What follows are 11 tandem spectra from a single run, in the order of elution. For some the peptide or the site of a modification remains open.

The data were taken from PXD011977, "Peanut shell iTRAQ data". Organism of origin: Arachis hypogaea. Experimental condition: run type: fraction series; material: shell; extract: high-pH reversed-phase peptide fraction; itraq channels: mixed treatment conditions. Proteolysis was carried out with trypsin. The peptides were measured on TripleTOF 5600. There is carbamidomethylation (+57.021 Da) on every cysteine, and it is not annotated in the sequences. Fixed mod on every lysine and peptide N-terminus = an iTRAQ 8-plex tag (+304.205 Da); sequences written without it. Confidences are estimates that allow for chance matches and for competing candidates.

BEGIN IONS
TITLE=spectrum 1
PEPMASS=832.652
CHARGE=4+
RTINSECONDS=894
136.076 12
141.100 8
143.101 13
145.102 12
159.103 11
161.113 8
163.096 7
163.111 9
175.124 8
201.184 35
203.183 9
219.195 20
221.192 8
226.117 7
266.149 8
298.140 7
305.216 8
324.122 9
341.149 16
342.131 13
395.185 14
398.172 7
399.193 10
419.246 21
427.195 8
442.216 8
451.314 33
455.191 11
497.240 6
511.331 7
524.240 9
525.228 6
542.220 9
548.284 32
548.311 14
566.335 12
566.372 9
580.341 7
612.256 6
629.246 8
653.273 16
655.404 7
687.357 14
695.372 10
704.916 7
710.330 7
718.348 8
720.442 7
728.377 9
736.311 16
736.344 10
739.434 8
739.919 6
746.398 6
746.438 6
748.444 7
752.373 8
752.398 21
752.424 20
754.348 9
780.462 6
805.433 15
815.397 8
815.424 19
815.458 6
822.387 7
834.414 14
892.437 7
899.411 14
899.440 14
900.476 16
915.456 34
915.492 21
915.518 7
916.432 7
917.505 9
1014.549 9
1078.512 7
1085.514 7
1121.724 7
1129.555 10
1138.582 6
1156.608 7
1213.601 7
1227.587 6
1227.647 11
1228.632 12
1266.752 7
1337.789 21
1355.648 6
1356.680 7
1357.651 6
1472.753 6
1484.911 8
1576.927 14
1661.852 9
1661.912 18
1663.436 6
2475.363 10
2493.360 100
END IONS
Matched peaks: 136.076 [imm(Y)], 419.246 [b1], 451.314 [y1], 548.284 [b2], 566.335 [y2], 695.372 [y3], 728.377 [b4-H2O], 746.398 [b4], 752.398 [y4], 815.424 [b5-H2O], 915.456 [y5], 1014.549 [y6], 1129.555 [y7], 1227.587 [b9], 1356.680 [b10]
Proposed peptide: NEPTSPPAEEETVSSGGPQDVYGEDK (confidence 90%)
Formula: C127[13C]14H219N35[15N]2O55

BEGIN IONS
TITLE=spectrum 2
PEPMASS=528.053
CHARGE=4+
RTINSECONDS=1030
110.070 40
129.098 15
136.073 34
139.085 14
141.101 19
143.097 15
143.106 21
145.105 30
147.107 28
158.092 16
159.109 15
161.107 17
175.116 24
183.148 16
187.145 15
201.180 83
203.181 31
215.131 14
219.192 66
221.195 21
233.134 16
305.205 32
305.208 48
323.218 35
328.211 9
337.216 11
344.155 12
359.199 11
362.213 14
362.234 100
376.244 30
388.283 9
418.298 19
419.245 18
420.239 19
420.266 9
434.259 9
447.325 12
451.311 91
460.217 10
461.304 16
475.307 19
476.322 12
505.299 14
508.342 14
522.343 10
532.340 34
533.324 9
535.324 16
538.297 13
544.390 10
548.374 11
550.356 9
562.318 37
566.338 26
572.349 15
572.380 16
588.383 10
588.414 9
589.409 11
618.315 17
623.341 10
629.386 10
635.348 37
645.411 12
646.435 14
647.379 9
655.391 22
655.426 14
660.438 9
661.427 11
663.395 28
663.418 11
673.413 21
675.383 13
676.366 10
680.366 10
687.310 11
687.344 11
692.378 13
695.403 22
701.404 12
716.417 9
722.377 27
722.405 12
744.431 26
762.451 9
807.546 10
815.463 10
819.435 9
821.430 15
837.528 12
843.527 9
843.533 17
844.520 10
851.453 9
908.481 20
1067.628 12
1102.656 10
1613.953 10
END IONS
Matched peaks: 362.234 [b1], 451.311 [y1], 566.338 [y2], 572.380 [b3], 663.395 [y3], 673.413 [b4], 843.527 [b6]
Proposed peptide: GPITIGVTSGASTPDK (confidence 90%)
Formula: C78[13C]14H157N23[15N]2O30

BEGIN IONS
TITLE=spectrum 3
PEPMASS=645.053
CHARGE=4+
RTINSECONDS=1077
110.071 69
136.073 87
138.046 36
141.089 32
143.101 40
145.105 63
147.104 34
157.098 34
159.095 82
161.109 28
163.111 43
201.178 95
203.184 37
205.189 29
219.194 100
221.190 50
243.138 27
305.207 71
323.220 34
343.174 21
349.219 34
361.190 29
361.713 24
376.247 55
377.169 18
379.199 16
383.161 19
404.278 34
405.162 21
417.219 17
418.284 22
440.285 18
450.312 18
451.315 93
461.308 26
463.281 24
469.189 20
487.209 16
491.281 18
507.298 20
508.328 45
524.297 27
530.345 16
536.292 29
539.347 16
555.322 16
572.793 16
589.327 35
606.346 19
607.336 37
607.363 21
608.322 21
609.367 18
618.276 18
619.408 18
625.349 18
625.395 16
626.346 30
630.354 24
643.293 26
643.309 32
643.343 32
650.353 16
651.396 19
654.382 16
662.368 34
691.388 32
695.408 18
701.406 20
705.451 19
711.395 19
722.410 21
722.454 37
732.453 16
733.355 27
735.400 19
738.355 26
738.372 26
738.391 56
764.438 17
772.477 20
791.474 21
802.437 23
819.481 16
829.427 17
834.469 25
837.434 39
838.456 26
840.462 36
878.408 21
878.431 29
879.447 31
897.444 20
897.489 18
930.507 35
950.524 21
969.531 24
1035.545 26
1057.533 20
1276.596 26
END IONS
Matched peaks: 110.071 [imm(H)], 343.174 [y3-NH3], 376.247 [b1], 626.346 [b3], 643.309 [y6], 878.431 [b5], 879.447 [y8], 1276.596 [b8-H2O]
Proposed peptide: AYSHDWTECPFVHPGENAR (confidence 90%)
Formula: C107[13C]7H161N32[15N]O34S

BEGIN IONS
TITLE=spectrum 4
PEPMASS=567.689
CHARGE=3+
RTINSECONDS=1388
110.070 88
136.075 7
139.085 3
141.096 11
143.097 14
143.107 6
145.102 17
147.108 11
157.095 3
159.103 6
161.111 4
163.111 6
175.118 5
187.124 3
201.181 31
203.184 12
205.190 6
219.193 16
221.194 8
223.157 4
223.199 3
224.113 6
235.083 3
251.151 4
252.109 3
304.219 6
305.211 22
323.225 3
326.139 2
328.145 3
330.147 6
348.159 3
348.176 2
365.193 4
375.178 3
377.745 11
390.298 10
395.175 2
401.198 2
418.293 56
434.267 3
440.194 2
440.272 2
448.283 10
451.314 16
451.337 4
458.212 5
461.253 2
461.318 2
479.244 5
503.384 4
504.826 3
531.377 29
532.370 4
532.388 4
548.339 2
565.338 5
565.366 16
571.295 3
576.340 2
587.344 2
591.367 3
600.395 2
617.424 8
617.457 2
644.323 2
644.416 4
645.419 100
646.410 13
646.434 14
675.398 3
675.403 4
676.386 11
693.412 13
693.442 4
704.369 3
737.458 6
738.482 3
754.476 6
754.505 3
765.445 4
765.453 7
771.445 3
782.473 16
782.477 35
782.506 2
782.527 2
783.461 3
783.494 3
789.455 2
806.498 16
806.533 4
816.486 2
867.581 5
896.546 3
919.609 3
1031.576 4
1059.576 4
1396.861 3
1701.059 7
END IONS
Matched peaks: 110.070 [imm(H)], 224.113 [int(NH-CO)], 252.109 [int(NH)], 305.211 [tag ion], 365.193 [int(LNH)], 390.298 [a1], 418.293 [b1], 448.283 [b5++], 451.314 [y1], 503.384 [a2], 504.826 [b6++], 531.377 [b2], 617.424 [a3], 645.419 [b3], 675.403 [y3-H2O], 676.386 [y3-NH3], 693.412 [y3], 765.453 [b4-NH3], 782.477 [b4], 806.498 [y4], 1701.059 [precursor]
Proposed peptide: ILNHLIQNK (confidence 99%)
Formula: C63[13C]14H133N21[15N]2O19

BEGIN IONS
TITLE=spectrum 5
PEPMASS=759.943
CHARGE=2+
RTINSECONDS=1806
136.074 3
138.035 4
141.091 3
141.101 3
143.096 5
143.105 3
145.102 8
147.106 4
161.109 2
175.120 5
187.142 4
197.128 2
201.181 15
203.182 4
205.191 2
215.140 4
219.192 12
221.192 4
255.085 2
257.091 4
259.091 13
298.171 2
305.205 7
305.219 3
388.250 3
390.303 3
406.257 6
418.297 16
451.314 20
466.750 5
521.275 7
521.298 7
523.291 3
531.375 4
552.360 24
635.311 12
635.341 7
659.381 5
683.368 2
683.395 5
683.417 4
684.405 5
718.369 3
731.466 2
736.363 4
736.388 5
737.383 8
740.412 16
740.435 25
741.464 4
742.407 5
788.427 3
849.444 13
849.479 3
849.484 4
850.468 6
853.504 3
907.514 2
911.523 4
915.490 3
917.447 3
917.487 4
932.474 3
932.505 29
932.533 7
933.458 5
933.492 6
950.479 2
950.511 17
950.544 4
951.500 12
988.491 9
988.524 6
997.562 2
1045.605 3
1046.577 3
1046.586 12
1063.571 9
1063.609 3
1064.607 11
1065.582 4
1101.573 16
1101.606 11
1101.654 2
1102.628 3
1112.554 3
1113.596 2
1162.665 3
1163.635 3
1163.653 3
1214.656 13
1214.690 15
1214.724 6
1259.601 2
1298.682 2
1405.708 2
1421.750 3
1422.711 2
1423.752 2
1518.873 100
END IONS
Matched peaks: 175.120 [y1], 390.303 [a1], 418.297 [b1], 531.375 [b2], 659.381 [y7], 731.466 [b4], 788.427 [y8], 917.487 [y9], 988.491 [y10], 1101.606 [y11], 1518.873 [precursor]
Proposed peptide: LLAEEAAGLTAR (confidence 90%)
Formula: C59[13C]7H115N18[15N]O21

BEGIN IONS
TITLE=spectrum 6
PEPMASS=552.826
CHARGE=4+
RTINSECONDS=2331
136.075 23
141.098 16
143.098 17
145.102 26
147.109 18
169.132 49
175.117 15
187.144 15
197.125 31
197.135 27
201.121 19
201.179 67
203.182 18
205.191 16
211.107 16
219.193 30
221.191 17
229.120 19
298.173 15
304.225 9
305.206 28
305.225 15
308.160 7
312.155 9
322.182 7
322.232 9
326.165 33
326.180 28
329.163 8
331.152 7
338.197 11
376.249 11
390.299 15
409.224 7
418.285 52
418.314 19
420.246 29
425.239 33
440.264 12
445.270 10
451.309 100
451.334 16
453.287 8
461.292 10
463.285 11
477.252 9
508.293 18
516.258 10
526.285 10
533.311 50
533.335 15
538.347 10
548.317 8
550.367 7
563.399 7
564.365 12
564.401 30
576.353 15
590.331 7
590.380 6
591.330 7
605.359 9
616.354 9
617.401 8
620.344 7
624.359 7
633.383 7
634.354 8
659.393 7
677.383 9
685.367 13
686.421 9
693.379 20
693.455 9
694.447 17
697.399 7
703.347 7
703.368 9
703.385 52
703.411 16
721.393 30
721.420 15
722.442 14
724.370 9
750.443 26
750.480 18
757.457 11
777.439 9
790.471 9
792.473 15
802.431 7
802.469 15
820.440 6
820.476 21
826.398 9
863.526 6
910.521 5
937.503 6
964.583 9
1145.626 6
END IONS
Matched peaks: 390.299 [a1], 548.317 [precursor-H2O++++], 564.401 [y2], 616.354 [b3-H2O], 693.455 [y3], 703.385 [b4-H2O], 721.393 [b4], 750.480 [y4], 792.473 [a5], 802.469 [b5-H2O], 820.476 [b5], 964.583 [y6], 1145.626 [b8]
Proposed peptide: IDTSVPVEVTIGELK (confidence 90%)
Formula: C85[13C]14H170N22[15N]2O31

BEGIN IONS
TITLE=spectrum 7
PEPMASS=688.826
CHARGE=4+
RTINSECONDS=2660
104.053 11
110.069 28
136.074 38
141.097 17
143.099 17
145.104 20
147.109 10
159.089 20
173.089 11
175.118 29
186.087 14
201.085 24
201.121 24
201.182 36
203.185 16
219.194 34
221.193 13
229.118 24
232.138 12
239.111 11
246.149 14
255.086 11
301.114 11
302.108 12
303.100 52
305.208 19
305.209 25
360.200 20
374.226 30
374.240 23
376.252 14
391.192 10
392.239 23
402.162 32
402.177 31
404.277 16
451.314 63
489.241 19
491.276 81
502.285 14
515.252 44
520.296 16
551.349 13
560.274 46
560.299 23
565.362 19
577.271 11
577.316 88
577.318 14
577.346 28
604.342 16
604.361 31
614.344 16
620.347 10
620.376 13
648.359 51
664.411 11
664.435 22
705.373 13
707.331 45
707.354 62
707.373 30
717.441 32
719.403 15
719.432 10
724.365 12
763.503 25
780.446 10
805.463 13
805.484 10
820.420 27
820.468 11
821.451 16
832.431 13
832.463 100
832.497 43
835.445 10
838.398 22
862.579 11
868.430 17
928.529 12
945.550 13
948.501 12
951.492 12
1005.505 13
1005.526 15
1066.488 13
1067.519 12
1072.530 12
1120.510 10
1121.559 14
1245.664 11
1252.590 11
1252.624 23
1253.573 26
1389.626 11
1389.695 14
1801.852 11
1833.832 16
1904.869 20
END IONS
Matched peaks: 110.069 [imm(H)], 159.089 [imm(W)], 175.118 [y1], 305.209 [tag ion], 391.192 [y3], 392.239 [b1], 502.285 [b2-H2O], 520.296 [b2], 560.299 [b3-NH3], 577.271 [y4], 577.318 [b3], 648.359 [b4], 719.403 [b5], 838.398 [y6], 1066.488 [y8], 1252.590 [y9], 1389.626 [y10], 1801.852 [b14], 1833.832 [y14], 1904.869 [y15]
Proposed peptide: SQGAAEADDLTHWDINFWSER (confidence 99%)
Formula: C114[13C]7H174N33[15N]O40
Apparently also in the isolation window: ADLLDINGQIFAEQGR/3 at m/z 688.69, with 232.138 [y2], 360.200 [y3], 489.241 [y4], 491.276 [b2], 560.274 [y5], 604.361 [b3], 717.441 [b4], 832.463 [b5], 945.550 [b6], 1005.505 [y9]

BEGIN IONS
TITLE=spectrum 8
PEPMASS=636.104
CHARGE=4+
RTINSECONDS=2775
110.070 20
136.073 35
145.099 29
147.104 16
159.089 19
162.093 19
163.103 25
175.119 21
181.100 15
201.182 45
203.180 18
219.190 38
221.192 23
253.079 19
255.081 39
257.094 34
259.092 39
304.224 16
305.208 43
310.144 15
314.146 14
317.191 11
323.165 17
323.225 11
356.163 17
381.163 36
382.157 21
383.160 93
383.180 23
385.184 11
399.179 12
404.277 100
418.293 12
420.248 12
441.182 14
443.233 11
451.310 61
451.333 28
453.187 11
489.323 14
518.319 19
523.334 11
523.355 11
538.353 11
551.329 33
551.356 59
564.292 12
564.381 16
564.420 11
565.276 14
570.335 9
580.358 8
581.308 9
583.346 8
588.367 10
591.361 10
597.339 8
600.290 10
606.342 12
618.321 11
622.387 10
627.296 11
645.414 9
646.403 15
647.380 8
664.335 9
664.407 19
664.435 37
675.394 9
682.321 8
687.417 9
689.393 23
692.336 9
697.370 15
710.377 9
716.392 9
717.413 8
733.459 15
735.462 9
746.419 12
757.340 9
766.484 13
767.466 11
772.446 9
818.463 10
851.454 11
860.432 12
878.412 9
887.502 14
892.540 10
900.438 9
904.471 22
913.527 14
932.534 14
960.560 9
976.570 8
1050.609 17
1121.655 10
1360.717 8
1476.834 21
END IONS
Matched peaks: 110.070 [imm(H)], 404.277 [b1], 451.310 [y1], 523.355 [a2], 551.356 [b2], 664.435 [b3], 735.462 [b4], 766.484 [y4], 1050.609 [y6], 1121.655 [y7], 1476.834 [y11]
Proposed peptide: VFLAGDSAGANIAHFMAIK (confidence 99%)
Formula: C102[13C]14H185N29[15N]2O30S

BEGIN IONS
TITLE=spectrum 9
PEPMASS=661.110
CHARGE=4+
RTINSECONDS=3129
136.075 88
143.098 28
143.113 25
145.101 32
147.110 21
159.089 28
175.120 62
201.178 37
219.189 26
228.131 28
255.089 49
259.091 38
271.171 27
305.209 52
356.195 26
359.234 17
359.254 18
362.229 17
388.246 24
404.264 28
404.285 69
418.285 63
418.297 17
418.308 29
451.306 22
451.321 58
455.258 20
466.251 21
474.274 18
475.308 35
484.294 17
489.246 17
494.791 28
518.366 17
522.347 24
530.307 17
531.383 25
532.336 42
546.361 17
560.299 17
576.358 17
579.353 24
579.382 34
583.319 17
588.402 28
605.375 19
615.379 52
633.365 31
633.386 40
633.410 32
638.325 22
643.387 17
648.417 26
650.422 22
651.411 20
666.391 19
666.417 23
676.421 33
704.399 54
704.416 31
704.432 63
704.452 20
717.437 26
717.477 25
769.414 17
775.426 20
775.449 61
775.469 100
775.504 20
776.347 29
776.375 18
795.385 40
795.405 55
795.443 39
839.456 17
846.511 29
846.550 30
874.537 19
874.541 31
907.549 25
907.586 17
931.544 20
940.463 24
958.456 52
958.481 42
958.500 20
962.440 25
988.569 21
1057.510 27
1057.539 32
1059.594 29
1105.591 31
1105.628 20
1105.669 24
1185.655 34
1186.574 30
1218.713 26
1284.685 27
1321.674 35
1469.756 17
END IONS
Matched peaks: 136.075 [imm(Y)], 175.120 [y1], 359.234 [y3], 404.285 [b1], 474.274 [y4], 560.299 [y25++++], 576.358 [b3], 615.379 [b4-H2O], 633.386 [b4], 704.432 [b5], 775.469 [b6], 795.405 [y7], 874.537 [b7], 931.544 [b8], 940.463 [y8-H2O], 958.456 [y8], 988.569 [b9], 1057.539 [y9], 1059.594 [b10], 1284.685 [y12], 1469.756 [y15]
Proposed peptide: VATGAAVGGAIGGAVGAVYGTYDAIR (confidence 99%)
Formula: C110[13C]7H189N32[15N]O36

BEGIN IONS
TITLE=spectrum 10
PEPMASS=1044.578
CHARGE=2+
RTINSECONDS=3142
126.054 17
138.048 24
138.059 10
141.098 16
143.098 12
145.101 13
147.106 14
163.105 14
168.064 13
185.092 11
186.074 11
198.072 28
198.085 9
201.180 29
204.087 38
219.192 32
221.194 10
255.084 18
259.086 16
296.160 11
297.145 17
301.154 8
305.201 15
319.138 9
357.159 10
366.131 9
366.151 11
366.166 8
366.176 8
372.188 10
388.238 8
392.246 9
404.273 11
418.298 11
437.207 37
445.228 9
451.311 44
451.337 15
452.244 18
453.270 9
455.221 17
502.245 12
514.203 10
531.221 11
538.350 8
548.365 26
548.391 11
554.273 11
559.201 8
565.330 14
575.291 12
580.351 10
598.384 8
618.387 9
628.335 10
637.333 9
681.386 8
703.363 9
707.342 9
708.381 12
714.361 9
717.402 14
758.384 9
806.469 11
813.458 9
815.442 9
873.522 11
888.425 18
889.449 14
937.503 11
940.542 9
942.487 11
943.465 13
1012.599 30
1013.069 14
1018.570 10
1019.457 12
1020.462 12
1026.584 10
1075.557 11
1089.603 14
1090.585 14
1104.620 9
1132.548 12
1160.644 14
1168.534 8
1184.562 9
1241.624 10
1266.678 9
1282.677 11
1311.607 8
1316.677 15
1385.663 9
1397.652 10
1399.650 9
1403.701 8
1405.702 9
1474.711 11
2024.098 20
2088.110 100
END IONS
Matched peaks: 451.311 [y1], 452.244 [b1], 565.330 [b2], 580.351 [y2], 806.469 [b4], 937.503 [b5], 1018.570 [b6-H2O], 1266.678 [b8], 1282.677 [y8]
Proposed peptide: M[+15.9949]LIQMVETELEK (confidence 90%)
Formula: C77[13C]14H158N20[15N]2O28S2

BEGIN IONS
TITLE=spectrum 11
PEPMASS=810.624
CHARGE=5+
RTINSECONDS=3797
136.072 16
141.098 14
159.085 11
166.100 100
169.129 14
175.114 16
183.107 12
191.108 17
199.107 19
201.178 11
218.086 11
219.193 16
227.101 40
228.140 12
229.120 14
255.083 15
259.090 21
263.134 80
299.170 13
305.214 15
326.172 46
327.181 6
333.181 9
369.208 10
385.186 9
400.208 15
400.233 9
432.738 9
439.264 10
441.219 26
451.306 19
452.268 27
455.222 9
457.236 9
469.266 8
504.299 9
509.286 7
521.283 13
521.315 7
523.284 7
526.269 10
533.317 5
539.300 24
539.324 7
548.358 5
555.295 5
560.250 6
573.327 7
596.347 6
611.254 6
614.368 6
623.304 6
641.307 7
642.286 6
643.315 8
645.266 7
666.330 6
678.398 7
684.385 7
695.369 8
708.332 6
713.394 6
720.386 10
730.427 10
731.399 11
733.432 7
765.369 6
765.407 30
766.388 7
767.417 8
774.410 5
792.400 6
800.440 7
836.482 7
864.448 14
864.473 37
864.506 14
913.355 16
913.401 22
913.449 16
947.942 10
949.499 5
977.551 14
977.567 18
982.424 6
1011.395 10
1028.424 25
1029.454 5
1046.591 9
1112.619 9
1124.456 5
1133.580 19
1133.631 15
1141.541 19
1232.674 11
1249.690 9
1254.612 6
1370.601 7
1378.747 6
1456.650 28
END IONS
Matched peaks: 305.214 [tag ion], 441.219 [y3], 765.407 [b4], 836.482 [a5], 864.473 [b5], 977.567 [b6], 1232.674 [b9-H2O], 1378.747 [b10]
Proposed peptide: FSPEVISSVQVAAQVLPVPEVISDILNGNWDHER (confidence 60%)